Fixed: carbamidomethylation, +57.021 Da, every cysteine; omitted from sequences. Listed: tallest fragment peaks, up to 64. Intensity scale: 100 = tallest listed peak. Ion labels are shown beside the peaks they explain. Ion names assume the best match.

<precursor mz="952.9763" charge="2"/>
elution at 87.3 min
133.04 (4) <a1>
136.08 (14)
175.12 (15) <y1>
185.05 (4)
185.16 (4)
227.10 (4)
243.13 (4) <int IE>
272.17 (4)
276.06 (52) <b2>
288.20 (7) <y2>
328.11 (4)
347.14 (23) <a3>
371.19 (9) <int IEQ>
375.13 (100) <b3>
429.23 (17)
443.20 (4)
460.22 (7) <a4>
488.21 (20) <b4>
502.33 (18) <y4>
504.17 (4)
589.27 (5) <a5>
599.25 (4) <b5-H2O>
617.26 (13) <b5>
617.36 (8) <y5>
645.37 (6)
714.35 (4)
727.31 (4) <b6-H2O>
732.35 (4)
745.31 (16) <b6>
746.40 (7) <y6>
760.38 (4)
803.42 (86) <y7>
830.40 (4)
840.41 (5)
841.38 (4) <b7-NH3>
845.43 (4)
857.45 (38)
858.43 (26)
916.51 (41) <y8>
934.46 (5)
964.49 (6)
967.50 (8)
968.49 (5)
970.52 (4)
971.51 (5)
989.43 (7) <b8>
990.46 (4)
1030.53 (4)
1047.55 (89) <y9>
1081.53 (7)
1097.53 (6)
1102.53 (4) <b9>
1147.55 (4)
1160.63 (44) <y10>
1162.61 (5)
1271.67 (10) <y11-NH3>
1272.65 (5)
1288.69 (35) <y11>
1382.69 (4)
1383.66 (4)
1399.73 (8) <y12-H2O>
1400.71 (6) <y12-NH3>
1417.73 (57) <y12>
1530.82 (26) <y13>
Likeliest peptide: CDVIEQIMIGEDTILR
Confidence: almost certain, 99%
Also possible: nothing close
Formula: C80H137N21O28S2
Precursor error: -0.2 ppm
Intensity explained: 76%
Source protein: T-complex protein 1 subunit beta (A0A7M7LNN9)
Measured neutral mass: 1903.938 Da
Stretches of unproven order: C1-D2, T13-I14

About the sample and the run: The biological material was derived from Nasonia vitripennis. Cleavage enzyme: trypsin. Instrument used: Q Exactive HF.